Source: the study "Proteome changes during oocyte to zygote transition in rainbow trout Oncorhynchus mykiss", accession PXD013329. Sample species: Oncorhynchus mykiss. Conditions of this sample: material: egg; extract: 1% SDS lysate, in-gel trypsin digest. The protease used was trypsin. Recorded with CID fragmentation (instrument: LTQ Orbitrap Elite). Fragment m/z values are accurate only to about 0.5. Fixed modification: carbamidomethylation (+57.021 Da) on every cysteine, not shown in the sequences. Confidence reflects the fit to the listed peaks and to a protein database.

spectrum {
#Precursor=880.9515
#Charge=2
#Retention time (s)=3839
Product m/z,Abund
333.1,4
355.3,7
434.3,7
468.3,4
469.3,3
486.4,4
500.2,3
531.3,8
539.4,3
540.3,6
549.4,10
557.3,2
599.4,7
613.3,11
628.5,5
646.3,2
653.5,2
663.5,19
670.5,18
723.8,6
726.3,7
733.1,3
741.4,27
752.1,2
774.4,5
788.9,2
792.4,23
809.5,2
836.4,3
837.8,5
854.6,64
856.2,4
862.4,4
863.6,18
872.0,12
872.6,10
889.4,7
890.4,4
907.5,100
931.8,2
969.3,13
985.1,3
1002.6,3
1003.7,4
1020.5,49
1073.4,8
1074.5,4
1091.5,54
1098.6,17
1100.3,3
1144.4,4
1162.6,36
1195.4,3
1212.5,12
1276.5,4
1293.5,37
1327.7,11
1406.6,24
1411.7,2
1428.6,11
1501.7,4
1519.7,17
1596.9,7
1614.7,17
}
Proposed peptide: LQIIMAALDENDTWK
Estimated confidence: 0.99
Runners-up: none in contention
Mass error: +4.0 ppm; Matched intensity: 84%; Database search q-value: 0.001; Observed mass: 1759.888 Da
Annotation:
m/z 333.1: y2 +WK
m/z 434.3: y3 +T
m/z 549.4: y4 +D
m/z 663.5: y5 +N
m/z 792.4: y6 +E
m/z 907.5: y7 +D
m/z 1020.5: y8 +L
m/z 1091.5: y9 +A
m/z 1162.6: y10 +A
m/z 1293.5: y11 +M
m/z 1406.6: y12 +I
m/z 1519.7: y13 +I
m/z 355.3: b3 +LQI
m/z 468.3: b4 +I
m/z 599.4: b5 +M
m/z 670.5: b6 +A
m/z 741.4: b7 +A
m/z 854.6: b8 +L
m/z 969.3: b9 +D
m/z 1098.6: b10 +E
m/z 1212.5: b11 +N
m/z 1327.7: b12 +D
m/z 1428.6: b13 +T
m/z 1614.7: b14 +W
m/z 531.3: y4-H2O
m/z 646.3: y5-NH3
m/z 774.4: y6-H2O
m/z 889.4: y7-H2O
m/z 1002.6: y8-H2O
m/z 1073.4: y9-H2O
m/z 1144.4: y10-H2O
m/z 1276.5: y11-NH3
m/z 1501.7: y13-H2O
m/z 653.5: b6-NH3
m/z 836.4: b8-H2O
m/z 1411.7: b13-NH3
m/z 1596.9: b14-H2O
m/z 872.0: p-H2O++